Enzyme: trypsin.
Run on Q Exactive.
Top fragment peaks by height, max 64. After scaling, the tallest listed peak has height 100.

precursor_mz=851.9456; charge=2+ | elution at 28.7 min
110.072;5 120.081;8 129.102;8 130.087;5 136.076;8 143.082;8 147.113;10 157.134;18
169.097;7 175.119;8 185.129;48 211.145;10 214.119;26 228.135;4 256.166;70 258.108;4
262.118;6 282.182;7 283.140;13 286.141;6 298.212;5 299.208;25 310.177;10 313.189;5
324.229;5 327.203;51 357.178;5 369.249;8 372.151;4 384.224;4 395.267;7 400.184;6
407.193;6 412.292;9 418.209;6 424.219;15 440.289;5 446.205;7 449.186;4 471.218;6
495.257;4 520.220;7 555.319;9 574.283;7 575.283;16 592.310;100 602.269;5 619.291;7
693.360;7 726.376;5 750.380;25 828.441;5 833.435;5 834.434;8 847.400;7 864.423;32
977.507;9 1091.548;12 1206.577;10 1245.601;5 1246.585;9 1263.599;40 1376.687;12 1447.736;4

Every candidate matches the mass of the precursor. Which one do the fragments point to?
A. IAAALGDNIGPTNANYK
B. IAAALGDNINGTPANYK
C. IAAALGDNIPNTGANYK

Answer: B
Matched b and y ions stand at 16 for A, 18 for B and 16 for C.

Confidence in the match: almost certain
Annotated peaks:
* 129.102 = y_1-H2O
* 130.087 = y_1-NH3
* 136.076 = imm(Y)
* 143.082 = int. AA
* 147.113 = y_1
* 157.134 = a_2
* 169.097 = int. PA
* 185.129 = b_2
* 214.119 = int. AAA
* 228.135 = int. NI
* 256.166 = b_3
* 283.140 = int. PAN
* 286.141 = int. LGD
* 299.208 = a_4
* 310.177 = y_2
* 313.189 = int. AALG
* 327.203 = b_4
* 357.178 = int. ALGD
* 400.184 = int. LGDN
* 407.193 = y_3-NH3
* 412.292 = a_5
* 424.219 = y_3
* 440.289 = b_5
* 446.205 = int. PANY
* 495.257 = y_4
* 575.283 = y_5-NH3
* 592.310 = y_5
* 693.360 = y_6
* 726.376 = b_8
* 750.380 = y_7
* 847.400 = y_8-NH3
* 864.423 = y_8
* 977.507 = y_9
* 1091.548 = y_10
* 1206.577 = y_11
* 1263.599 = y_12
* 1376.687 = y_13